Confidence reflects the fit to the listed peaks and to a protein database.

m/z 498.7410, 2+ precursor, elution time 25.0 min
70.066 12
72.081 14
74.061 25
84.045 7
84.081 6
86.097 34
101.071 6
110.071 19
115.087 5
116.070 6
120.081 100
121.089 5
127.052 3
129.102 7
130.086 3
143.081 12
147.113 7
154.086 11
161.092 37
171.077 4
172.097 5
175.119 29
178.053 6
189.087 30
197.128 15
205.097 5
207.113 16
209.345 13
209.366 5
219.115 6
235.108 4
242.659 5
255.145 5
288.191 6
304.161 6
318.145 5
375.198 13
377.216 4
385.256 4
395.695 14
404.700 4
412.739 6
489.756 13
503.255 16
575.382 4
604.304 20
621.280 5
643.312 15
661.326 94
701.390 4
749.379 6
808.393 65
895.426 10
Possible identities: {"TSFGTQAER": "high, 99%"}
PTMs: none; Monoisotopic mass: 995.4672 Da; Matched intensity: 67%; Bonds covered: 8 of 8; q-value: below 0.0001; Protein match: o-succinylbenzoate synthase (RAM_17595, A0A9R0NWM7); Location: 21-29; Taxon: Amycolatopsis mediterranei; Precursor neutral mass: 995.467 Da; Order not shown by the fragments: none
Marked peaks: 175.119 -> y1+, 304.161 -> y2+, 375.198 -> y3+, 503.255 -> y4+, 604.304 -> y5+, 661.326 -> y6+, 808.393 -> y7+, 404.700 -> y7++, 895.426 -> y8+, 189.087 -> b2+, 643.312 -> y6-H2O+, 395.695 -> y7-H2O++, 171.077 -> b2-H2O+, 318.145 -> b3-H2O+, 74.061 -> a1+, 161.092 -> a2+, 205.097 -> internal-FG, 207.113 -> internal-SF-CO, 235.108 -> internal-SF, 84.045 -> imm. E-H2O, 101.071 -> imm. Q, 120.081 -> imm. F

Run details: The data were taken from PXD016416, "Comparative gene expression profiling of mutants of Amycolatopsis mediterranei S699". The sample originates from Amycolatopsis mediterranei S699. Recorded for this sample: material: cells. Proteolytic enzyme: trypsin. Analysis was carried out on Q Exactive.